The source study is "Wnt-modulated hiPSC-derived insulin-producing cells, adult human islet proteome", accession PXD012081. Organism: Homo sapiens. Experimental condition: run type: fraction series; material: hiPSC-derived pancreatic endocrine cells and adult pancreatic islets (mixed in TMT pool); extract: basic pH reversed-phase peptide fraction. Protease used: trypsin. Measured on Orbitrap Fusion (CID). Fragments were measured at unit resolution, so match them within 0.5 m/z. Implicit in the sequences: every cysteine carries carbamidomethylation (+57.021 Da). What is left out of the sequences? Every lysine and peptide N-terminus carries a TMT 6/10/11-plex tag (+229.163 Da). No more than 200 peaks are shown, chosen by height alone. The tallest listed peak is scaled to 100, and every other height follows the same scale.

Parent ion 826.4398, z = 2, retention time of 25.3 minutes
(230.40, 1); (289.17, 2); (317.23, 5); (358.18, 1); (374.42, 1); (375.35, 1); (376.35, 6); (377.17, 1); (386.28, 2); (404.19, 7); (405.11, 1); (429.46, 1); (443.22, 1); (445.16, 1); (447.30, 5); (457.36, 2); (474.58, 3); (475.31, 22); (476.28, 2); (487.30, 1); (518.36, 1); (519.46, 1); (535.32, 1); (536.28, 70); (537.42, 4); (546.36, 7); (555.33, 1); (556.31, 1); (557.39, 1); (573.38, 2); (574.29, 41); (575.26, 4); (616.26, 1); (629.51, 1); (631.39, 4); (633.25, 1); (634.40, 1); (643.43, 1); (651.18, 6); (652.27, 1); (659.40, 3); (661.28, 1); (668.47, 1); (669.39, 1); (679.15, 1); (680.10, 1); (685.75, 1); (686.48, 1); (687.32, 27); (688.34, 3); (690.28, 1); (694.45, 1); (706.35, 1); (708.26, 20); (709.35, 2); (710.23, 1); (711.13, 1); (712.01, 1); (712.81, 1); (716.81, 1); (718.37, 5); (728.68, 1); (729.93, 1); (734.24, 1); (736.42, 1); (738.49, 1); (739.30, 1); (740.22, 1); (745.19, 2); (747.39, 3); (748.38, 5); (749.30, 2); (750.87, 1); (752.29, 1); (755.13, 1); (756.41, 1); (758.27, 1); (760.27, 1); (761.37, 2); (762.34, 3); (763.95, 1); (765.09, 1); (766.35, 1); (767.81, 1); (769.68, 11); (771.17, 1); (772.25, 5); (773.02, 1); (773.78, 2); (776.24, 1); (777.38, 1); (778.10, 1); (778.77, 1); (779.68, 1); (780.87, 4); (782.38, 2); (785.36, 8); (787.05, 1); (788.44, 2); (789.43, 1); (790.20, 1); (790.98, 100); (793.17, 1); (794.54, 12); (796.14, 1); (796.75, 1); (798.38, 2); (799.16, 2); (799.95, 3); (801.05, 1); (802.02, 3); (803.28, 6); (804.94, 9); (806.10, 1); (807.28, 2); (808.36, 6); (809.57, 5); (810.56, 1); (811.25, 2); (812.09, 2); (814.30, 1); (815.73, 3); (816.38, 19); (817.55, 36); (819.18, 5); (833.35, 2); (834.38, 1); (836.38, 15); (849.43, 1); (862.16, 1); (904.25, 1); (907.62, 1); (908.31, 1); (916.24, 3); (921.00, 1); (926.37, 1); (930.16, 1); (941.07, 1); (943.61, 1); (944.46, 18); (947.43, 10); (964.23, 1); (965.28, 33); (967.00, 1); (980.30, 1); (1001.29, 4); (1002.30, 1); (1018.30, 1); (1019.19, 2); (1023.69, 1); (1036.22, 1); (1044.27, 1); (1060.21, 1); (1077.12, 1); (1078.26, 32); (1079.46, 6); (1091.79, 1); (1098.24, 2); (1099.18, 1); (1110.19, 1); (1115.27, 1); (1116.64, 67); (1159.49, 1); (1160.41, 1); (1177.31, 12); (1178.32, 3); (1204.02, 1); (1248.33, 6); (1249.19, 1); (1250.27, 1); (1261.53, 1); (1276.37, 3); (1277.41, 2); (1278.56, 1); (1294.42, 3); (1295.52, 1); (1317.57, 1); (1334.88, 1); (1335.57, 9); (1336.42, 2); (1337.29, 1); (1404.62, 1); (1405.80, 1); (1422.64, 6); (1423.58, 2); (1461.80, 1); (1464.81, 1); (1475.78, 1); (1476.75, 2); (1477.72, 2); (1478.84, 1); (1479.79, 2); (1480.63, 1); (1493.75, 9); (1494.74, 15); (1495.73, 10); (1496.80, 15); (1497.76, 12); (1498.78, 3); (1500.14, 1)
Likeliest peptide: SSAVIEQGDCK (very strong, 99%)
Chemical formula: C63[13C]8H120N16[15N]2O24S
Error: -0.1 ppm
Matched intensity: 52%
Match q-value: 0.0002
Protein: PH-interacting protein (PHIP, Q8WWQ0)
Protein's organism: Homo sapiens
Residues the ladder does not order: none
Peak labels: 317.23 is b1 | 404.19 is b2 | 405.11 is b2 isotope | 447.30 is a3 | 475.31 is b3 | 476.28 is b3 isotope | 536.28 is y2 | 537.42 is y2 isotope | 546.36 is a4 | 574.29 is b4 | 575.26 is b4 isotope | 651.18 is y3 | 652.27 is y3 isotope | 687.32 is b5 | 688.34 is b5 isotope | 708.26 is y4 | 709.35 is y4 isotope | 788.44 is a6 | 798.38 is b6-H2O | 816.38 is b6 | 817.55 is prec-H2O^2+ | 836.38 is y5 | 944.46 is b7 | 947.43 is y6-H2O | 965.28 is y6 | 1078.26 is y7 | 1079.46 is y7 isotope | 1116.64 is b9 | 1276.37 is b10 | 1277.41 is b10 isotope | 1335.57 is y10 | 1336.42 is y10 isotope